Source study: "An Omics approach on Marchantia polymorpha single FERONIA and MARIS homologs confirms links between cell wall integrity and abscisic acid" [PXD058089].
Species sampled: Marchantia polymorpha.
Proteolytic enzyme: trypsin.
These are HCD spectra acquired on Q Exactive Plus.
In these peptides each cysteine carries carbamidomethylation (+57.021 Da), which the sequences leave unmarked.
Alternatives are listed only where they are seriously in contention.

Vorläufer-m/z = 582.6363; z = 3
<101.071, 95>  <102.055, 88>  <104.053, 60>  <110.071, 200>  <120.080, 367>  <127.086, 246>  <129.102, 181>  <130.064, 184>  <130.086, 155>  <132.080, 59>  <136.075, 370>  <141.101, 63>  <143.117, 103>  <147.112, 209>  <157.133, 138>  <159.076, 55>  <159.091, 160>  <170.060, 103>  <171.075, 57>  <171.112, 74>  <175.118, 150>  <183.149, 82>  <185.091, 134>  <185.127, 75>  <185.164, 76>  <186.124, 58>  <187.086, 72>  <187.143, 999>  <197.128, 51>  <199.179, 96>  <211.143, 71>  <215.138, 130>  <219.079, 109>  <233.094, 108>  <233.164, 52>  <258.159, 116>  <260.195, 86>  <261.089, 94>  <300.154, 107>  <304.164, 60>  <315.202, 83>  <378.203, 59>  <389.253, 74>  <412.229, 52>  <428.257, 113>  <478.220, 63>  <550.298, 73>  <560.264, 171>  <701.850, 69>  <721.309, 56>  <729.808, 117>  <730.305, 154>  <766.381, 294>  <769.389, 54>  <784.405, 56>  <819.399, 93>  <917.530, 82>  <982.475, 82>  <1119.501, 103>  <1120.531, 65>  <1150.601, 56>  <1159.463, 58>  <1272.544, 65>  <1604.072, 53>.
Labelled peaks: y1 +K 147.11; y2 +I 260.20; y3++ +L 187.14; y7 819.40; y8 +Y 982.48; y9++ +H 560.26; y13++ 766.38; b2 +TI 215.14; y1-H2O 129.10; y1-NH3 130.09; b2-H2O 197.13; int IAD 300.15; E immonium 102.06; H immonium 110.07; Y immonium 136.08
Best candidate: TIADLLHYSEDDLIK 0.99
Modified residues: none
Mass error: -0.7 ppm
Species: Marchantia polymorpha
Precursor neutral mass: 1744.887 Da